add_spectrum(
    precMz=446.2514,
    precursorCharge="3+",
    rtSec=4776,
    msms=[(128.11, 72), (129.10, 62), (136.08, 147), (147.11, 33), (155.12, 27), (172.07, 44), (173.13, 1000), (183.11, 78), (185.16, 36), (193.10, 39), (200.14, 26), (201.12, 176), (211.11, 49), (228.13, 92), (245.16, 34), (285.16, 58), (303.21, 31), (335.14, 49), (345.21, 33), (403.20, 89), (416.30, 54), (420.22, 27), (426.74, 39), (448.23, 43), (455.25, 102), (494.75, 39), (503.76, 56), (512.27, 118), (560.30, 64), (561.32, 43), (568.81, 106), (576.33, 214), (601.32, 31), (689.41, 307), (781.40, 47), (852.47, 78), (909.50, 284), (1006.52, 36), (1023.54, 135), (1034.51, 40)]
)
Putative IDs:
* TVLNGYLC[+57.0215]LRK | 99%
Mods: carbamidomethylation on C8
Calculated mass: 1335.7333 Da
Share of listed intensity explained: 85%
Peptide ends: one end was not made by the enzyme
Stretches of unproven order: T1-V2
Assignments: {"147.11": "y1", "303.21": "y2", "416.30": "y3", "576.33": "y4", "689.41": "y5", "345.21": "y5++", "852.47": "y6", "426.74": "y6++", "909.50": "y7", "455.25": "y7++", "1023.54": "y8", "512.27": "y8++", "568.81": "y9++", "201.12": "b2", "129.10": "y1-H2O", "200.14": "y3-NH3++", "1006.52": "y8-NH3", "503.76": "y8-NH3++", "560.30": "y9-NH3++", "183.11": "b2-H2O", "173.13": "a2", "172.07": "internal-NG", "228.13": "internal-LN", "285.16": "internal-LNG", "335.14": "internal-NGY", "136.08": "imm(Y)"}

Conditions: The proteins had been digested by trypsin. Acquisition details: instrument Orbitrap Exploris 480, fragmentation HCD.